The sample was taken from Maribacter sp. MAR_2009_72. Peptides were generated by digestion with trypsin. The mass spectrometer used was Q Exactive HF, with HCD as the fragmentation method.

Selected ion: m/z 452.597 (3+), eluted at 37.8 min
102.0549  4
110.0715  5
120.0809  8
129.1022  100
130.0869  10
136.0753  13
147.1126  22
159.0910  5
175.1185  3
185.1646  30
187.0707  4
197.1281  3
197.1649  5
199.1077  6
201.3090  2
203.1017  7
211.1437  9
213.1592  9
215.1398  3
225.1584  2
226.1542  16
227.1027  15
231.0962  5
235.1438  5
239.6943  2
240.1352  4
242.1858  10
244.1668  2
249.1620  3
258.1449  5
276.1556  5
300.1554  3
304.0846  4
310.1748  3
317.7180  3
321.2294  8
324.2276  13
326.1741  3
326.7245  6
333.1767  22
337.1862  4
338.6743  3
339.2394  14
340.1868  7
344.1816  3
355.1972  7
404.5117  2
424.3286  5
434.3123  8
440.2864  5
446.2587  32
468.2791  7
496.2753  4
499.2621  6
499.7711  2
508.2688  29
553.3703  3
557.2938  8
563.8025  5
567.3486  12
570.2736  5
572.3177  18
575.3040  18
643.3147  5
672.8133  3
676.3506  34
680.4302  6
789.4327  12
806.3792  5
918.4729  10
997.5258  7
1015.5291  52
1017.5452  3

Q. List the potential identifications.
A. VLKPEITELGEK - 99%

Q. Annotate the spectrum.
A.
- y1, 147.1126
- y2, 276.1556
- y3, 333.1767
- y4, 446.2587
- y5, 575.3040
- y6, 676.3506
- y6(2+), 338.6743
- y7, 789.4327
- y8, 918.4729
- y9, 1015.5291
- y9(2+), 508.2688
- y10(2+), 572.3177
- b2, 213.1592
- b5, 567.3486
- b6, 680.4302
- y1-H2O, 129.1022
- y1-NH3, 130.0869
- y2-H2O, 258.1449
- y5-H2O, 557.2938
- y9-H2O, 997.5258
- y9-H2O(2+), 499.2621
- y10-NH3(2+), 563.8025
- b3-NH3, 324.2276
- b4-NH3(2+), 211.1437
- a2, 185.1646
- internal GE, 187.0707
- internal IT-H2O, 197.1281
- internal PE-CO, 199.1077
- internal TE-CO, 203.1017
- internal IT, 215.1398
- internal KP, 226.1542
- internal PE, 227.1027
- internal TE, 231.0962
- internal LK, 242.1858
- internal ELG, 300.1554
- internal KPE-H2O, 337.1862
- internal LKP, 339.2394
- internal PEI, 340.1868
- internal EIT, 344.1816
- internal KPE, 355.1972
- internal LKPE, 468.2791
- internal PEITE, 570.2736
- immonium E, 102.0549